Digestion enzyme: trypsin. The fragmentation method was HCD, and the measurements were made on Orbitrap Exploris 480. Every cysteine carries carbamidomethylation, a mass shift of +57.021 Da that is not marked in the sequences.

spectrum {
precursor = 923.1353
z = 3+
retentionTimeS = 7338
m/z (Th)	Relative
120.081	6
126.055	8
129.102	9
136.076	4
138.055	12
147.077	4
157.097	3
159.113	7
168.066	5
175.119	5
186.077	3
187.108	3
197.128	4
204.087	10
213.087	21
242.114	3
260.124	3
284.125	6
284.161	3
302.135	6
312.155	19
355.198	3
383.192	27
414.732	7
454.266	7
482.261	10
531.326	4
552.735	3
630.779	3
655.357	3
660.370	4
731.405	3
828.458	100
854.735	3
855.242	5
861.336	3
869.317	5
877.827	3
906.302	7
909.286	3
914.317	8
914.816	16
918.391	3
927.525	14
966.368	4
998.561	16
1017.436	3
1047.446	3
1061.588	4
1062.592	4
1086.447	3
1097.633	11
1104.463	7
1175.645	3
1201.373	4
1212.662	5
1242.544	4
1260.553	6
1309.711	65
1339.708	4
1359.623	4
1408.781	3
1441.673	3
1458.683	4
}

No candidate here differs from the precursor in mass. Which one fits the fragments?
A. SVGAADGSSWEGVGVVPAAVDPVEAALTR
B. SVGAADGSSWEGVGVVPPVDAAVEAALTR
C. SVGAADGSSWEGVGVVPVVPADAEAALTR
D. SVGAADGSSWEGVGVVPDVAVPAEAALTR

D, that is, SVGAADGSSWEGVGVVPDVAVPAEAALTR. The b and y ion matches total 14 for A, 14 for B, 15 for C and 20 for D.

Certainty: 0.99
Peak identities:
129.102 internal VG-CO
157.097 internal VG
159.113 a2
175.119 y1
187.108 b2
197.128 internal VP
213.087 internal PD
312.155 internal VPD
383.192 internal PDVA
414.732 y8^2
482.261 internal PDVAV
531.326 y5
655.357 y13^2
660.370 y6
731.405 y7
828.458 y8
918.391 b10
927.525 y9
998.561 y10
1047.446 b11
1086.447 b12-H2O
1097.633 y11
1104.463 b12
1212.662 y12
1242.544 b14-H2O
1260.553 b14
1309.711 y13
1359.623 b15
1408.781 y14
1458.683 b16